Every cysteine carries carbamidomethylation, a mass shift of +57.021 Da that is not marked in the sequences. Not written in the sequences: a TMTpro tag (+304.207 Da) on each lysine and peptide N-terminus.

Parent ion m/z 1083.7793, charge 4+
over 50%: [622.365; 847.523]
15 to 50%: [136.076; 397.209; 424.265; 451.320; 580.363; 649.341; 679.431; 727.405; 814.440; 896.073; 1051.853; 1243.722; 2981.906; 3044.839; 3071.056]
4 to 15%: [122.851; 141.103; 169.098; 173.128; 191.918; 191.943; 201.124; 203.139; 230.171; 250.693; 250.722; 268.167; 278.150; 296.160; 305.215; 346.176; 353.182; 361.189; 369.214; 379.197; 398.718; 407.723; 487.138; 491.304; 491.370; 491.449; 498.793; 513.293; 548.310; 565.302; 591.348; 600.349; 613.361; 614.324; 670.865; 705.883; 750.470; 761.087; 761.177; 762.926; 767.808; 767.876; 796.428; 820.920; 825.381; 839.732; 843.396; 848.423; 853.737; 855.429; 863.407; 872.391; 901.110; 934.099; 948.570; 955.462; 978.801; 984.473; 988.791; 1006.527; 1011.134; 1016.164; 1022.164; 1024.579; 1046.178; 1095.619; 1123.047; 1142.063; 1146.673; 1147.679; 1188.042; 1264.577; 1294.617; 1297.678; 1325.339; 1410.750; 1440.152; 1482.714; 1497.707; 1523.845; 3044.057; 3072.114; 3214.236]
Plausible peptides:
#1 GHDLSPLASDILTNTSGS[Phospho]MDEGDDYLPPTTPAVEK, unlikely, 30%
#2 GHDLSPLASDILTNTS[Phospho]GSMDEGDDYLPPTTPAVEK, unlikely, 30%
#3 GHDLSPLASDILTNT[Phospho]SGSMDEGDDYLPPTTPAVEK, unlikely, 15%
#4 GHDLSPLASDILT[Phospho]NTSGSMDEGDDYLPPTTPAVEK, unlikely, 10%
Source protein: Microtubule-associated protein 2 (Map2, P20357)
Protein's organism: Mus musculus
Interpreted peaks, assuming the first: imm Y 136.076, internal PA-CO 141.103, internal PA 169.098, internal LS-CO 173.128, internal LS 201.124, internal PAV 268.167, internal PPT-H2O 278.150, internal PPT 296.160, tag ion 305.215, internal SPLA 369.214, internal PPTT 397.209, b5-H2O²⁺ 398.718, b5²⁺ 407.723, y5²⁺ 424.265, y1 451.320, b8²⁺ 548.310, internal PPTTPA 565.302, y2 580.363, y9-H2O²⁺ 613.361, b3 614.324, y9²⁺ 622.365, b10²⁺ 649.341, y3 679.431, b11²⁺ 705.883, b4 727.405, y4 750.470, b5-H2O 796.428, b5 814.440, y5 847.523, y6 948.570, b7 1024.579, b8 1095.619, y8 1146.673, y8 isotope 1147.679, y9 1243.722, b10 1297.678, b11 1410.750, b12 1523.845

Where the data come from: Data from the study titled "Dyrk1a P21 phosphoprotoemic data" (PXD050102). Sample: Mus musculus. The sample: material: whole brain; time: postnatal day 21; extract: phosphopeptide immunoaffinity enrichment. The digestion used trypsin. The mass spectrometer used was Orbitrap Fusion, with HCD as the fragmentation method.